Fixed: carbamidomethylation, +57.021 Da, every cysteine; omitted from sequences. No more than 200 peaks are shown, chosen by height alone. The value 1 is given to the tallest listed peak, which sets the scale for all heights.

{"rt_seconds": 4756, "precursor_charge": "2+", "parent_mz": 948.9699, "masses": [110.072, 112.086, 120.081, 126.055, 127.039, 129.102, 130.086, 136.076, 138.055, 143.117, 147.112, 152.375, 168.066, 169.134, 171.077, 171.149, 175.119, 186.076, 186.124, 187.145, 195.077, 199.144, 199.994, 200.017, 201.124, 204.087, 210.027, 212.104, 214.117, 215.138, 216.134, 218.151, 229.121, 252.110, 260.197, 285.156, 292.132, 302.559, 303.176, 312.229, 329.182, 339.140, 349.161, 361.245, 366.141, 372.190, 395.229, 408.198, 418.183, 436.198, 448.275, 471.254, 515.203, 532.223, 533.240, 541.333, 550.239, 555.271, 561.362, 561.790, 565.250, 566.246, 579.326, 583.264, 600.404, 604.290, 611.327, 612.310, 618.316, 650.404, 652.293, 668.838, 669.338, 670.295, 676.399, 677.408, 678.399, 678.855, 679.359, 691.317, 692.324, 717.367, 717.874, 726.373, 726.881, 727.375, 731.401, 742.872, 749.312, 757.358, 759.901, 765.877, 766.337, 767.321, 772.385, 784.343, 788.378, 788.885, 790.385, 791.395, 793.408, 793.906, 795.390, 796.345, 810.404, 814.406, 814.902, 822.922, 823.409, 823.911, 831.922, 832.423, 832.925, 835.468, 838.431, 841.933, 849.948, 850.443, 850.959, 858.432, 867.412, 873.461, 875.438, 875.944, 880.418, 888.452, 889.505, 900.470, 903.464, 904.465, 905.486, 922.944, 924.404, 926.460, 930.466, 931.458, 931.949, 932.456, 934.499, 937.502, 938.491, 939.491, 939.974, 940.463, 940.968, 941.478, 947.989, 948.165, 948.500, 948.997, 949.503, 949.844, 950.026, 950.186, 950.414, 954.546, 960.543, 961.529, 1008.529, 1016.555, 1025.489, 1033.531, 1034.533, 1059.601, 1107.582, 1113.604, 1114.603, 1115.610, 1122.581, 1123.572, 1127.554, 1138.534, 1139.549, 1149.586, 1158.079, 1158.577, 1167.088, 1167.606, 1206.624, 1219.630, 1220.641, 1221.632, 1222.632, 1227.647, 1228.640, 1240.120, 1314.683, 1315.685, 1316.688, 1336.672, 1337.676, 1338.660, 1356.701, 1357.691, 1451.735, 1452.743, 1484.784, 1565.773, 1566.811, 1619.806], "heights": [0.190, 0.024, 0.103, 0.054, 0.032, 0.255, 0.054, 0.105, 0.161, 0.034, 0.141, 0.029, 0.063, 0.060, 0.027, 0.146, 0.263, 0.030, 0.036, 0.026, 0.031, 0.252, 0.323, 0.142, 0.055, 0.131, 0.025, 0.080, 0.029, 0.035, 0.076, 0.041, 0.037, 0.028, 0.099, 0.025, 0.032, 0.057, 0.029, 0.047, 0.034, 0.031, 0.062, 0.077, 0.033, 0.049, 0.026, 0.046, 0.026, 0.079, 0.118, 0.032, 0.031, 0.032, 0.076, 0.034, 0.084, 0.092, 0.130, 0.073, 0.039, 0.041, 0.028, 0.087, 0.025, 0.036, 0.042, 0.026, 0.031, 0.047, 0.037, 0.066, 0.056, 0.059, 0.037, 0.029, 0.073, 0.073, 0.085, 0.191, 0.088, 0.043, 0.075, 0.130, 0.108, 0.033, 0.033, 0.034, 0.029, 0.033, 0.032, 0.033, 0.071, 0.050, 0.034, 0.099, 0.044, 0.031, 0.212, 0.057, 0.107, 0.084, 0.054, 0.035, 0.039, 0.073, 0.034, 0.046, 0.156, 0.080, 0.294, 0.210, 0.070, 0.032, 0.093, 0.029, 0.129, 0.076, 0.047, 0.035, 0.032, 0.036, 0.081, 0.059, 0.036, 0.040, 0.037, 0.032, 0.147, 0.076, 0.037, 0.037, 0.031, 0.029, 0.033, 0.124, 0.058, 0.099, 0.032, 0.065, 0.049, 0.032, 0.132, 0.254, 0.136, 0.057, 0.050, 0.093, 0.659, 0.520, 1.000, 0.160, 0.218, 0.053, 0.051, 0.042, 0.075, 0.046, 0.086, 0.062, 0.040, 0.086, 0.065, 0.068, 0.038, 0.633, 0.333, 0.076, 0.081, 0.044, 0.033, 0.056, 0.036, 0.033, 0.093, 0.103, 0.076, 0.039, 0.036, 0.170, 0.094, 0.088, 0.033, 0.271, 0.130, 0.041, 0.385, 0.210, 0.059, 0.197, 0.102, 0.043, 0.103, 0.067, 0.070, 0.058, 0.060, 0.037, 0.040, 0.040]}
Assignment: FSPNHSNPIIVSAGWDR
Estimated confidence: 99%
Alternative assignments: none found
Formula: C85H125N25O25 | Theoretical neutral mass: 1895.9278 Da | Backbone bonds with an ion: 13 of 16 | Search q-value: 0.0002 | Source protein: Small ribosomal subunit protein RACK1 (GEV33_011637, A0A8J6HB40) | Protein positions: 156-172 | Taxon: Tenebrio molitor | Order not fixed by the main ion series: A13-D16
Matched peaks:
y10 1113.60
y12 1314.68
y10 isotope 1114.60
y15++ 831.92
y11 1227.65
y1 175.12
precursor-NH3++ 940.46
y7 790.39
y15++ isotope 832.42
y12 isotope 1315.69
y6 691.32
immonium H 110.07
y15-NH3++ 823.41
y8 903.46
precursor-NH3++ isotope 940.97
precursor-H2O++ 939.97
y13++ 726.37
y11 isotope 1228.64
y13++ isotope 726.88
immonium F 120.08
b7 784.34
a5 555.27
y6 isotope 692.32
b5 583.26
int. PNHSN 550.24
y16++ 875.44
int. PN 212.10
y15-NH3++ isotope 823.91
y8 isotope 904.47
y10 2nd isotope 1115.61
y13 1451.74
y15++ 2nd isotope 832.93
y9 1016.56
int. PNH 349.16
y16++ isotope 875.94
y12 2nd isotope 1316.69
b6 670.30
y13 isotope 1452.74
y7 isotope 791.40
b15-H2O++ 795.39
y15-H2O++ 822.92
y13-H2O++ 717.37
b5-H2O 565.25
y14 1565.77
y5 604.29
b11 1206.62
y13++ 2nd isotope 727.38
int. NHS 339.14
int. NH 252.11
immonium R-NH3 112.09
Probably mixed in: VVLTGAHCVANVDISTIK [z=2] - y1 147.11, b2 199.14, y2 260.20, b3 312.23, y3 361.25, y4 448.28, b6 541.33, y5 561.36, b7 678.40, y8 889.51, y9 960.54, b10 1008.53, y10 1059.60, y11 1219.63, b13 1336.67, y12 1356.70

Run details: Biological source: Tenebrio molitor. Conditions of this sample: material: ovary; time: 1 days post-eclosion. Protease for the digest: trypsin. Precursors were fragmented using HCD; instrument: Q Exactive HF.